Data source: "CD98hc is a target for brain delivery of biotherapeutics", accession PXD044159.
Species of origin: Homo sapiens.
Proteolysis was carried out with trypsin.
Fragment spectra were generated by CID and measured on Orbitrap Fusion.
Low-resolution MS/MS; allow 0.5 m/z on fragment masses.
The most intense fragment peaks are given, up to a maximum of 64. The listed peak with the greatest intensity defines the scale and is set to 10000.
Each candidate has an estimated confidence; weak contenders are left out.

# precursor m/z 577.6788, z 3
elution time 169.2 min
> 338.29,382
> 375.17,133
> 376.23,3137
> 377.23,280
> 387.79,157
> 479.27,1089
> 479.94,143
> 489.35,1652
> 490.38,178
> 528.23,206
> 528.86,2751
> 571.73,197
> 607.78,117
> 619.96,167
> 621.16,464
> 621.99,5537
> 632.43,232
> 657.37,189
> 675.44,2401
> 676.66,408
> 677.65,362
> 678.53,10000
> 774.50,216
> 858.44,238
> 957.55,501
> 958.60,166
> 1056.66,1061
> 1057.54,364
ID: [TMT6plex]-AFPSPEVVWLK[TMT6plex] [0.99]
Modified residues: a TMT 6/10/11-plex tag on the N-terminus and a TMT 6/10/11-plex tag on K11; Calculated mass: 1730.0173 Da; Share of listed intensity explained: 92%; Backbone bonds with an ion: 6 of 10; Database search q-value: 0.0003; Organism: Homo sapiens; Precursor neutral mass: 1730.015 Da
Matched peaks: y1 at 376.23, y2 at 489.35, y3 at 675.44, y3(2+) at 338.29, y4 at 774.50, b4 at 632.43, b6 at 858.44, b7 at 957.55, b7(2+) at 479.27, b8 at 1056.66, b8(2+) at 528.86, b9(2+) at 621.99, b10(2+) at 678.53, y1 isotope at 377.23, y2 isotope at 490.38, b7 isotope at 958.60, b8 isotope at 1057.54